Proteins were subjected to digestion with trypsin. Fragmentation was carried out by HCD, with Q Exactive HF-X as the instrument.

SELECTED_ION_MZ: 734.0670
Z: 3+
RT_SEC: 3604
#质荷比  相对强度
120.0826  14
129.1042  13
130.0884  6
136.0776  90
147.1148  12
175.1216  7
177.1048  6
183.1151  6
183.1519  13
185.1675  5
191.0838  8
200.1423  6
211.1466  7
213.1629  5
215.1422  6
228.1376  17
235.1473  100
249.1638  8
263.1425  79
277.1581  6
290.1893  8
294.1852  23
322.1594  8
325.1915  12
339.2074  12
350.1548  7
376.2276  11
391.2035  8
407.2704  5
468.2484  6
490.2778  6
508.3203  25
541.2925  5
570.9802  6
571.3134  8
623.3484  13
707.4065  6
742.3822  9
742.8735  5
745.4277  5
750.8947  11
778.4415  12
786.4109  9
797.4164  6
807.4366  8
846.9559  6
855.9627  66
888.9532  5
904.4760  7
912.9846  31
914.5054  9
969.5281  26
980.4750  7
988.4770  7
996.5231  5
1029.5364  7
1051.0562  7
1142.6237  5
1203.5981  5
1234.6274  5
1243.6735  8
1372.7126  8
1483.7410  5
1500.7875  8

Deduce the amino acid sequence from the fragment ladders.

Neutral precursor mass: 2199.179 Da, from m/z 734.0670 at charge 3+.

In the y series, reading runs from the C-terminus and begins at water plus a proton (19.018):
y1 147.1148: +128.0970 = K
y2 294.1852: +147.0704 = F
y3 407.2704: +113.0852 = L/I
y4 508.3203: +101.0499 = T
y5 623.3484: +115.0281 = a gap consistent with D
y6 786.4109: +163.0625 = Y
y7 914.5054: +128.0945 = K
y8 1029.5364: +115.0310 = D
y9 1142.6237: +113.0873 = L/I
y10 1243.6735: +101.0498 = T
y11 1372.7126: +129.0391 = E
y12 1500.7875: +128.0749 = Q
Going from the last y ion to the whole peptide (MH+): 699.40 = a gap of unknown composition

Series: b; read from: N-terminus; start: a proton (1.007):
b2 263.1425: +262.1352 = tentatively V + Y, order unknown
b3 376.2276: +113.0851 = L/I
b4 490.2778: +114.0502 = N

Joining the ladders at b 490.2778 and y 1500.7875: 210.13 = tentatively L/I + P, order unknown

These singly charged ions give only part of the sequence: (262.1352 Da)LN(210.13 Da)QETLDKY(115.0281 Da)TLFK. L stands for leucine or isoleucine, which have the same mass.

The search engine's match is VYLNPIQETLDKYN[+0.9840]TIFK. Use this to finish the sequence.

262.1352: VY, 262.132 by calculation
210.13: PI, 210.137 by calculation
115.0281: N[+0.9840], 115.027 by calculation
Calculated mass 2199.146 Da; observed 2199.179 Da.

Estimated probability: 0.99
Peak annotations:
120.0826,immonium F
129.1042,y_1-H2O
130.0884,y_1-NH3
136.0776,immonium Y
147.1148,y_1
183.1519,internal-PI-CO
200.1423,internal-LN-CO
211.1466,internal-PI
215.1422,internal-TL
228.1376,internal-LN
235.1473,a_2
263.1425,b_2
277.1581,y_2-NH3
294.1852,y_2
325.1915,internal-LNP
339.2074,internal-PIQ
376.2276,b_3
391.2035,internal-YLN
407.2704,y_3
468.2484,internal-PIQE
490.2778,b_4
508.3203,y_4
623.3484,y_5
742.3822,y_12-NH3++
750.8947,y_12++
786.4109,y_6
807.4366,y_13++
846.9559,y_14-H2O++
855.9627,y_14++
888.9532,b_15-NH3++
904.4760,y_15-NH3++
912.9846,y_15++
914.5054,y_7
969.5281,y_16++
1029.5364,y_8
1051.0562,y_17++
1142.6237,y_9
1243.6735,y_10
1372.7126,y_11
1483.7410,y_12-NH3
1500.7875,y_12